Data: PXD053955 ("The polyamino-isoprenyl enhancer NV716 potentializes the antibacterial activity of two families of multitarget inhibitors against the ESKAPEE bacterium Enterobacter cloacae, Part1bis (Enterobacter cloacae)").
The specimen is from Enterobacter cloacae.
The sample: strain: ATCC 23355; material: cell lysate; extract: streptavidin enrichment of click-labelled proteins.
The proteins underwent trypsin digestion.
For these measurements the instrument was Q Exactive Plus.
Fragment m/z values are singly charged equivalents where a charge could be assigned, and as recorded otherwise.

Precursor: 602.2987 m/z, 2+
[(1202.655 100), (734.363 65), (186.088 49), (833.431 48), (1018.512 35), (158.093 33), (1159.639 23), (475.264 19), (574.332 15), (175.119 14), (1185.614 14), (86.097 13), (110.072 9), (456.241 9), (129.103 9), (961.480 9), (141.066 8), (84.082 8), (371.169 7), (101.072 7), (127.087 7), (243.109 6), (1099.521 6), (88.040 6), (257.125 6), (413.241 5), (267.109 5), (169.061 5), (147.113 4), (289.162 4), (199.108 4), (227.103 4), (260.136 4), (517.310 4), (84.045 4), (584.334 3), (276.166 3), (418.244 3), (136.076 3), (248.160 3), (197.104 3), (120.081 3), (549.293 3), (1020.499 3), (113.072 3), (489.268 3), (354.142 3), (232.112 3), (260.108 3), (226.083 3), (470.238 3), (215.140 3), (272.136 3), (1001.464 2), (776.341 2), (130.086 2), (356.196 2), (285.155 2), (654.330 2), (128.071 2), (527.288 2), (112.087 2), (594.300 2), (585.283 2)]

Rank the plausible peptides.
NAGQVC(cam)VSVNR (confidence 99%)

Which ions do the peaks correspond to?
734.363 (y6), 186.088 (b2), 833.431 (y7), 1018.512 (y9), 158.093 (a2), 475.264 (y4), 574.332 (y5), 175.119 (y1), 371.169 (b4), 101.072 (imm Q), 243.109 (b3), 257.125 (internal-AGQ), 169.061 (b2-17), 289.162 (y2), 84.045 (imm Q-17), 354.142 (b4-17), 232.112 (internal-VC(cam)-28), 260.108 (internal-VC(cam)), 226.083 (b3-17), 470.238 (b5), 272.136 (y2-17), 356.196 (internal-AGQV), 285.155 (internal-GQV), 112.087 (imm R-17)

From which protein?
Succinate-semialdehyde dehydrogenase (gabD, A0A155JFC7), residues 285 to 295 (not unique: other genes encoding it, 11).